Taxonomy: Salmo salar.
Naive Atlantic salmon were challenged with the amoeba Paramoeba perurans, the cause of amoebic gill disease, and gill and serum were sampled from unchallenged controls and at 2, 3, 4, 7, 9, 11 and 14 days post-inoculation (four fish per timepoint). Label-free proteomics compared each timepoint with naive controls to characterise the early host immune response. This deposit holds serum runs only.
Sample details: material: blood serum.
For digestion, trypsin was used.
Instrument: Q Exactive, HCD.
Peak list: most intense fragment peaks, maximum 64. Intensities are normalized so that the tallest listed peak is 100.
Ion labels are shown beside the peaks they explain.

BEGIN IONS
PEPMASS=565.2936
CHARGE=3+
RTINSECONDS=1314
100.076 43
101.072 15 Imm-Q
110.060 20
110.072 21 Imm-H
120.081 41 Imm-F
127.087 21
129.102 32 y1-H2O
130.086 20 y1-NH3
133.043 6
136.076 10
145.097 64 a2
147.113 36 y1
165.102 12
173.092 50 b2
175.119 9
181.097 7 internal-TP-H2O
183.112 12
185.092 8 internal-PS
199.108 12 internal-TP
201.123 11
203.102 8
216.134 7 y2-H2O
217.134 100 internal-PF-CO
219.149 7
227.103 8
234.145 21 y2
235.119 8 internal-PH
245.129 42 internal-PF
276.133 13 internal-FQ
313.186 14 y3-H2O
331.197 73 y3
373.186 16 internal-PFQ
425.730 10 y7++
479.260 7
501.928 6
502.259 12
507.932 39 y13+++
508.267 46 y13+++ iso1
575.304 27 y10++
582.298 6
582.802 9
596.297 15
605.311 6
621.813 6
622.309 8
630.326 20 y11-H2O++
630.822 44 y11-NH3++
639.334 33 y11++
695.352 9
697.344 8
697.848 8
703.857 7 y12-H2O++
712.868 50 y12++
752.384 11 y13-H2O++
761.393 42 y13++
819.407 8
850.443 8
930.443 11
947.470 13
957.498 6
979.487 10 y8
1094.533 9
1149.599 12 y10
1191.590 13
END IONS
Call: ATPFQGLEERPHPSK (prob. 99%)
Elemental formula: C75H116N22O23
Calculated mass: 1692.8584 Da
Mass error: +0.4 ppm
Measured neutral mass: 1692.859 Da